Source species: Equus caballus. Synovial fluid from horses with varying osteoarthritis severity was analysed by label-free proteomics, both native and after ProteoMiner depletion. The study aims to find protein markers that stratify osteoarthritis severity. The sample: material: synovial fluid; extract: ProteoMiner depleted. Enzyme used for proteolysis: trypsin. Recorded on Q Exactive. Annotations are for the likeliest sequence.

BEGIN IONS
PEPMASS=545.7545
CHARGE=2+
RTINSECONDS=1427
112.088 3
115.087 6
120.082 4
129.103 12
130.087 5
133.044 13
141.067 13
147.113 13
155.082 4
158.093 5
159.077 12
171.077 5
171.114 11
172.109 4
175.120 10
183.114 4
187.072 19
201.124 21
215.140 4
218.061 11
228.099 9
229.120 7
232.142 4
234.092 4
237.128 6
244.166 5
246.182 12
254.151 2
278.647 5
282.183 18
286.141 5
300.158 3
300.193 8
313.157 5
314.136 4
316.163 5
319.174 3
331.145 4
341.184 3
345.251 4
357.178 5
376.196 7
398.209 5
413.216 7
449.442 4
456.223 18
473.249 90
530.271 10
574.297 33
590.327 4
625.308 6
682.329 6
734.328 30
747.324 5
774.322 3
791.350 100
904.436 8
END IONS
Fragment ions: 175.120: y1 +R; 232.142: y2 +G; 319.174: y3 +S; 376.196: y4 +G; 473.249: y5 +P; 237.128: y5²⁺; 574.297: y6 +T; 734.328: y7 +C(+57.02); 791.350: y8 +G; 904.436: y9 +I; 187.072: b2 +AD; 300.158: b3 +I; 357.178: b4 +G; 158.093: y1-NH3; 456.223: y5-NH3; 278.647: y6-H2O²⁺; 774.322: y8-NH3; 159.077: a2; 155.082: int(PG); 171.114: int(IG); 201.124: int(DI-CO); 218.061: int(GC(+57.02)); 229.120: int(DI); 286.141: int(DIG); 331.145: int(IGC(+57.02)); 112.088: Imm-R-NH3; 133.044: Imm-C(cam)
Top candidate: ADIGC(+57.02)TPGSGR (confidence 99%)
Modified residues: carbamidomethylation on C5
Chemical formula: C42H71N15O17S
Cleavages seen: 9 of 10
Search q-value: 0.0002
Stretches of unproven order: A1-D2